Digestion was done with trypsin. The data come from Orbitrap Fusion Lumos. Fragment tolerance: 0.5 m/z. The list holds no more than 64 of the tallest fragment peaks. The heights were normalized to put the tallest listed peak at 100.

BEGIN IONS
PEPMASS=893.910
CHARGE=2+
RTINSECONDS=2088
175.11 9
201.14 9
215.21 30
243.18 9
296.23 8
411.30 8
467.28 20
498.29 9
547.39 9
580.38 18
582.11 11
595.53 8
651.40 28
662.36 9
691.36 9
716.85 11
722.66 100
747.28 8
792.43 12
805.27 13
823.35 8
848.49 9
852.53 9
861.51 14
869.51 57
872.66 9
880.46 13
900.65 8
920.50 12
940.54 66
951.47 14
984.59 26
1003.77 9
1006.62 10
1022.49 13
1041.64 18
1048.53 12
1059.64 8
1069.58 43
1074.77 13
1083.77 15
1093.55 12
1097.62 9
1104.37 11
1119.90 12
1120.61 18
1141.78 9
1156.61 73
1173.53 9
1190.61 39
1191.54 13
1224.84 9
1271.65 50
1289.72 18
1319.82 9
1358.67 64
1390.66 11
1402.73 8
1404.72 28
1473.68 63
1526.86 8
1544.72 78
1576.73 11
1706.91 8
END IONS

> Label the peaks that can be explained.
y(1) +R 175.11
y(3) +YE 467.28
y(4) +L 580.38
y(5) +A 651.40
y(7) +FA 869.51
y(8) +A 940.54
y(9) +E 1069.58
y(10) +S 1156.61
y(11) +D 1271.65
y(12) +S 1358.67
y(13) +D 1473.68
y(14) +A 1544.72
b(2) +EI 243.18
y(7)-NH3 852.53
b(3)-H2O 296.23
b(4)-H2O 411.30
b(5)-H2O 498.29
a(2) 215.21

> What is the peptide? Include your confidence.
EIADSDSEAFAALYER, probability 99%

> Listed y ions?
y1, y3, y4, y5, y7, y8, y9, y10, y11, y12, y13 and y14.

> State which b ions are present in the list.
b2.